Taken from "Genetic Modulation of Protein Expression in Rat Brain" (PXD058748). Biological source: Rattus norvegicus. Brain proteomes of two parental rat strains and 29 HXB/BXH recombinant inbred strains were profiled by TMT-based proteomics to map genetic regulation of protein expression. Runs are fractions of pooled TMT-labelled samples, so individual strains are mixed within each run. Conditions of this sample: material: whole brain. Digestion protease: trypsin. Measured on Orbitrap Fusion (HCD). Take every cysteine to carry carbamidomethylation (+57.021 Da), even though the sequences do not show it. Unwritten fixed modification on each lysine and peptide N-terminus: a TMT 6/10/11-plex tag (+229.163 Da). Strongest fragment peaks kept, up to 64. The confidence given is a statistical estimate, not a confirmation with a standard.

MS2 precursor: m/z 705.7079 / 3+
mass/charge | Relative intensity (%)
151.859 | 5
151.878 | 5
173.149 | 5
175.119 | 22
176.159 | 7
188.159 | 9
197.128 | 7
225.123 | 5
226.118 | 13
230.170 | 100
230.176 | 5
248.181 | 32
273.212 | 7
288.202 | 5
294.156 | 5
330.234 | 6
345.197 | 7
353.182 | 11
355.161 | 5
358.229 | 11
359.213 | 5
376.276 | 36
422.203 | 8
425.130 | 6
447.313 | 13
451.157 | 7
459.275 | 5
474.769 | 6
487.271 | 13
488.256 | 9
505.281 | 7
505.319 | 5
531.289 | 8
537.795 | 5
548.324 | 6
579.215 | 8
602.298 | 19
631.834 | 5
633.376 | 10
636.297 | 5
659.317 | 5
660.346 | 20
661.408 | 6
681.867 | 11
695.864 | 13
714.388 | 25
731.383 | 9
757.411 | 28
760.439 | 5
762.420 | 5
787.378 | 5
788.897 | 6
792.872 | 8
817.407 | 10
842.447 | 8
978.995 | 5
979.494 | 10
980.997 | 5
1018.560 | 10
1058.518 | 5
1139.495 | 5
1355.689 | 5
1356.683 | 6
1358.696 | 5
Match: QEDGQGPRPSSIEEK
Chance of being right: 99%
Modified residues: only the fixed ones | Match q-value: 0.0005 | Protein match: Caskin-1 (Caskin1, Q8VHK2) | Taxon: Rattus norvegicus | Neutral mass: 2114.102 Da
Fragment ions: intact tag = 230.170, a1 = 330.234, b1 = 358.229, y1 = 376.276, a2 = 459.275, b2 = 487.271, y12^3 = 505.281, y2 = 505.319, b3 = 602.298, b4 = 659.317, y12^2 = 757.411, b5 = 787.378, y7 = 1018.560